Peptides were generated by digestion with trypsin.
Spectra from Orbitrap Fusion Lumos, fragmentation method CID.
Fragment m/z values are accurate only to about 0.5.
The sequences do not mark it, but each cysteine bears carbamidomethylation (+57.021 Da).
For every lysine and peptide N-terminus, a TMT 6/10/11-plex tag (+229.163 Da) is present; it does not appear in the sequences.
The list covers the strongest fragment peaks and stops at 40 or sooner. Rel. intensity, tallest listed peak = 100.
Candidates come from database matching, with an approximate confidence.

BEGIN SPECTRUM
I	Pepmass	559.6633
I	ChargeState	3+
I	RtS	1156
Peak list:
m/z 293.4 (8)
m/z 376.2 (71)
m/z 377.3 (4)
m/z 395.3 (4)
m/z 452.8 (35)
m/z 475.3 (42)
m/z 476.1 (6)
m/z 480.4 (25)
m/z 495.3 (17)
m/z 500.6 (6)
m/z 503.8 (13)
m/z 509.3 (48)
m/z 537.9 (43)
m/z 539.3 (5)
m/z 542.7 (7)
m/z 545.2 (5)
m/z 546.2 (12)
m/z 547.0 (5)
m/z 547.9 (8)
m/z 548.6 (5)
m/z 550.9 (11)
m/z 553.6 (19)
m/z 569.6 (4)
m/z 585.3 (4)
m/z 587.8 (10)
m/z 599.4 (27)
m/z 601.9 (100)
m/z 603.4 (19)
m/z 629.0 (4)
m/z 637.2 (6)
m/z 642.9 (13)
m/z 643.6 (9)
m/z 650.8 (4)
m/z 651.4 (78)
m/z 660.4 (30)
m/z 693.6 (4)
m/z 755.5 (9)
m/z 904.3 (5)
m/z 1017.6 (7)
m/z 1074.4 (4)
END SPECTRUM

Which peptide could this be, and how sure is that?
* LFGLEDLFHK, 90%

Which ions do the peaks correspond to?
  376.2 y1
  377.3 y1 M+1
  395.3 b5(2+)
  452.8 b6(2+)
  495.3 y2-18
  509.3 y6(2+) or b7(2+)
  553.6 prec-18(3+)
  585.3 y8-18(2+)
  651.4 b9(2+)
  660.4 y3 or b4
  755.5 y4-18

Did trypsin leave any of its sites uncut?
Zero.

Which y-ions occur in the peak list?
y1.

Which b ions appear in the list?
b5, b6 and b9.

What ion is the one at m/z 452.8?
At m/z 452.8 the ion is b6(2+), which denotes the first 6 residues (LFGLED), charge 2+.